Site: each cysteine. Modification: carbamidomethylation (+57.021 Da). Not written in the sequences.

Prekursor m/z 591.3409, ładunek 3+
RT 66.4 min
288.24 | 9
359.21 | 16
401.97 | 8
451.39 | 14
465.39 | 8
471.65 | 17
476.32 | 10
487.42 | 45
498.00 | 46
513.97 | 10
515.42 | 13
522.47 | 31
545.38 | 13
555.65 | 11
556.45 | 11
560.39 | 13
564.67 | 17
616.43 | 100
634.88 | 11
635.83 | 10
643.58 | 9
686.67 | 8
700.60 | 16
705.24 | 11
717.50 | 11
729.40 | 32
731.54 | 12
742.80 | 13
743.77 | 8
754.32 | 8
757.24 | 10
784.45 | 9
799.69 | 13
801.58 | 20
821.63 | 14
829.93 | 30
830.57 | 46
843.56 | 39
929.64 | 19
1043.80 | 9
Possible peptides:
  IGDGKIFVVNLEQAIR, probability 99%
Modifications: none; Formula: C80H134N22O23; Theoretical neutral mass: 1770.9992 Da; Precursor mass error: +0.9 ppm; Share of listed intensity explained: 60%; Bond coverage: 11 of 15; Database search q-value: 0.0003; Precursor neutral mass: 1771.001 Da; Residues whose order the peaks leave open: D3-F7
Ion assignments:
| m/z | ion |
|---|---|
| 288.24 | y_2 |
| 359.21 | y_3 |
| 465.39 | b_9^2+ |
| 487.42 | y_4 |
| 522.47 | b_10^2+ |
| 556.45 | a_6 |
| 616.43 | y_5 |
| 643.58 | b_12^2+ |
| 729.40 | y_6 |
| 731.54 | b_7 |
| 799.69 | b_15^2+ |
| 801.58 | y_14^2+ |
| 829.93 | y_15^2+ |
| 830.57 | b_8 |
| 843.56 | y_7 |
| 929.64 | b_9 |
| 1043.80 | b_10 |

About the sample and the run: The digesting enzyme was trypsin. Fragment masses are of low resolution, good to about 0.5 m/z.